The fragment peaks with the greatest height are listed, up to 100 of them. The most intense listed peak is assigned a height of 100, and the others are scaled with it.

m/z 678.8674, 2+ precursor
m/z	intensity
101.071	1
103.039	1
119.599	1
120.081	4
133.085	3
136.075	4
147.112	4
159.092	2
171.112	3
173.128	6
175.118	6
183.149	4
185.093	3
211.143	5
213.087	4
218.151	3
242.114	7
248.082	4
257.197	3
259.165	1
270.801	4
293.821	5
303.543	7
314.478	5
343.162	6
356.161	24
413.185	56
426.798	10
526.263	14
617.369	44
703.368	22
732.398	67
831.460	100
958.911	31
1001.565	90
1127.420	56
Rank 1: C[Pyro-carbamidomethyl]VLGLVDSINRK
Confidence in the match: 0.70
Labelled peaks: 147.11 is y1 | 171.11 is LG internal | 356.16 is b3 | 413.19 is b4 | 526.26 is b5 | 617.37 is y5 | 732.40 is y6 | 831.46 is y7 | 1001.57 is y9

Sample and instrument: Taxon: Chlamydomonas reinhardtii. The sample: material: cells, membrane-enriched pellet; treatment: control (UV-B blocked); time: 16 h; medium: High Salt Medium. Enzyme: trypsin. Instrument | Q Exactive HF.